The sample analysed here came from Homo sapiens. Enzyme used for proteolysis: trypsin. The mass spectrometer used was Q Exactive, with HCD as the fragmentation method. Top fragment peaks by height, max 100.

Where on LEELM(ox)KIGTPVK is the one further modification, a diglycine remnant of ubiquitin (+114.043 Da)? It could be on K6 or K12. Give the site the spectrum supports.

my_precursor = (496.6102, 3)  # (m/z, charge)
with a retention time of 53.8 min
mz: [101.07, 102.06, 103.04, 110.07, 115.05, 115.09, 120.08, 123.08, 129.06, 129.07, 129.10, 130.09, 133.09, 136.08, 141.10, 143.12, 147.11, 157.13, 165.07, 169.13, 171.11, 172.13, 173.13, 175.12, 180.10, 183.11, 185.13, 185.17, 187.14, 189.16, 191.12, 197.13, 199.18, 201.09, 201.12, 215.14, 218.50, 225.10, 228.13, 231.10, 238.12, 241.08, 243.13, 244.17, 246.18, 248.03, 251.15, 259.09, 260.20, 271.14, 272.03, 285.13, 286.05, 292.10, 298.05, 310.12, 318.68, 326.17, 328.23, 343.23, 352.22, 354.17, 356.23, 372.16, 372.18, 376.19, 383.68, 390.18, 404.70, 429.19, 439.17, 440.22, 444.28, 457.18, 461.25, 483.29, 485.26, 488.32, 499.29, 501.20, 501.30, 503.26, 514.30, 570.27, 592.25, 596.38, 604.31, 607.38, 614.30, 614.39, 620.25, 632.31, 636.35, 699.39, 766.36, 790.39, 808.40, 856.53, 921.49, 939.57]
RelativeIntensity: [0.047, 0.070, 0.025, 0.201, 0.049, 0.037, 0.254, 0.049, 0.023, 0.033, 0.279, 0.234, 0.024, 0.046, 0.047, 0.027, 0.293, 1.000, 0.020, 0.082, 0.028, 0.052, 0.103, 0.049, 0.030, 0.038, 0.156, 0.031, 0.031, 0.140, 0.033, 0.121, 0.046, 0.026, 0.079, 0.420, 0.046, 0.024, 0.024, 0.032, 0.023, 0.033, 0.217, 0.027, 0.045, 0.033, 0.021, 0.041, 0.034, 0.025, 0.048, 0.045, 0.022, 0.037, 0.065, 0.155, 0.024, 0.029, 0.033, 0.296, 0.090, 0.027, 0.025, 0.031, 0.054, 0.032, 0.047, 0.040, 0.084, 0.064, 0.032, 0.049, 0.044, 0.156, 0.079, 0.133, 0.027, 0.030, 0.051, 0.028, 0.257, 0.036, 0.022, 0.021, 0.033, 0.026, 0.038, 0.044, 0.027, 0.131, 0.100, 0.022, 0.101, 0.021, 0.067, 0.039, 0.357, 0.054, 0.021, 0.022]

The modification must be on K6, not on K12, to fit y_1+ at 147.11, y_3+ at 343.23 and y_5+ at 501.30. The modified site is K6, giving LEELM(ox)K(gg)IGTPVK.

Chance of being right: 99%
Ions assigned:
  102.06 imm(E)
  129.10 y_1-H2O+
  130.09 y_1-NH3+
  147.11 y_1+
  215.14 a_2+
  243.13 b_2+
  246.18 y_2+
  343.23 y_3+
  354.17 b_3-H2O+
  372.18 b_3+
  444.28 y_4+
  483.29 y_5-H2O+
  485.26 b_4+
  501.30 y_5+
  503.26 int. LM(ox)K(gg)
  514.30 int. K(gg)IGT
  596.38 y_6-H2O+
  614.39 y_6+
  632.31 int. ELM(ox)K(gg)
  856.53 y_7+
  939.57 y_8-CH4SO+